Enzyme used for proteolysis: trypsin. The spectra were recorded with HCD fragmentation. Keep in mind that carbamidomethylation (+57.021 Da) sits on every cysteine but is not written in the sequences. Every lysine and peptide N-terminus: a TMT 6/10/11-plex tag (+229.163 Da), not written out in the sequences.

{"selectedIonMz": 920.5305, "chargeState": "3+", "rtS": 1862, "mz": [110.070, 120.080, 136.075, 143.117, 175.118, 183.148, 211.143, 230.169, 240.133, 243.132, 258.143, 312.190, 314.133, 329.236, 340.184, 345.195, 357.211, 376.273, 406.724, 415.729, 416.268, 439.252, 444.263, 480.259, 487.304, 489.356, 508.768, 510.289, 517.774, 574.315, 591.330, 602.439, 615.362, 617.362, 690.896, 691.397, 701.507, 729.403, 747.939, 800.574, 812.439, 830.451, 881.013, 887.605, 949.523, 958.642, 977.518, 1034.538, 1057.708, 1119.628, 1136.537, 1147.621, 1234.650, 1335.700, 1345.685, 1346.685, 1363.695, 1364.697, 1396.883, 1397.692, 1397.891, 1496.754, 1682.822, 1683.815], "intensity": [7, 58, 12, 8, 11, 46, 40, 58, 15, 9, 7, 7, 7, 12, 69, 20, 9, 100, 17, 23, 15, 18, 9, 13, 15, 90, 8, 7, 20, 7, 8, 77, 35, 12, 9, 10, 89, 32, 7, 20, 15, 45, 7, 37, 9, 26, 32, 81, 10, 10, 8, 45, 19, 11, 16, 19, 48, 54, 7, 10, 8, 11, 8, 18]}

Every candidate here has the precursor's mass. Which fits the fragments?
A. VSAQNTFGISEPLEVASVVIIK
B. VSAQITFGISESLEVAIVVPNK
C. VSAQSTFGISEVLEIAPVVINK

Result: A, VSAQNTFGISEPLEVASVVIIK.

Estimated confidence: 99%
Ion assignments: 120.080 is Imm-F | 183.148 is int. PL-CO | 211.143 is int. PL | 230.169 is tag ion | 240.133 is int. GIS-H2O | 243.132 is int. LE | 258.143 is int. GIS | 314.133 is int. SEP | 329.236 is b1 | 340.184 is int. EPL | 357.211 is int. VASV | 376.273 is y1 | 416.268 is b2 | 439.252 is int. PLEV | 487.304 is b3 | 489.356 is y2 | 510.289 is int. PLEVA | 602.439 is y3 | 615.362 is b4 | 701.507 is y4 | 729.403 is b5 | 800.574 is y5 | 812.439 is b6-H2O | 830.451 is b6 | 887.605 is y6 | 949.523 is a7 | 958.642 is y7 | 977.518 is b7 | 1034.538 is b8 | 1057.708 is y8 | 1119.628 is a9 | 1147.621 is b9 | 1234.650 is b10 | 1335.700 is a11 | 1345.685 is b11-H2O | 1346.685 is b11-H2O isotope | 1363.695 is b11 | 1364.697 is b11 isotope | 1396.883 is y11 | 1397.891 is y11 isotope